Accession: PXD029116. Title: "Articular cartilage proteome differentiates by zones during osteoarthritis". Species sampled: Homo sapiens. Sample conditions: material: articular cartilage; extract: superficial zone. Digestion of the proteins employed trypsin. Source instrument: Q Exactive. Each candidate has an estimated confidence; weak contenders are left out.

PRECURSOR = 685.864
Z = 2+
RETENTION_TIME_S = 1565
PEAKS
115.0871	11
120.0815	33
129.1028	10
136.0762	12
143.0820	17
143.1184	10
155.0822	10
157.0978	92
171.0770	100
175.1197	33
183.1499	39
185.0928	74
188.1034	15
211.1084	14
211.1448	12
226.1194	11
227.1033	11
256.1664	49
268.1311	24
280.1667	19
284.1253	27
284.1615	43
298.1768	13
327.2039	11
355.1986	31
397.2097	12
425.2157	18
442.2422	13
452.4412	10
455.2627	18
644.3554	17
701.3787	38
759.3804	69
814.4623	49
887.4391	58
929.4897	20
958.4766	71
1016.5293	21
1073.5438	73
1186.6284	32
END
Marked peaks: 175.1197 = y1; 644.3554 = y5; 701.3787 = y6; 814.4623 = y7; 929.4897 = y8; 1016.5293 = y9; 1073.5438 = y10; 1186.6284 = y11; 185.0928 = b2; 298.1768 = b3; 355.1986 = b4; 280.1667 = b3-H2O; 157.0978 = a2; 327.2039 = a4; 155.0822 = internal GP; 183.1499 = internal PL-CO; 211.1448 = internal PL; 226.1194 = internal PQ
Proposed sequence: SPLGSDLGPQMLR
ID confidence: 0.99
Modifications: none
Monoisotopic mass: 1369.7024 Da
Intensity explained: 48%
Cleavages seen: 8 of 12
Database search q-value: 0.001
Protein match: Cartilage oligomeric matrix protein (COMP, P49747)
Residues: 24-36
Organism: Homo sapiens
Neutral mass: 1369.713 Da
Order not fixed by the main ion series: S1-P2, P9-L12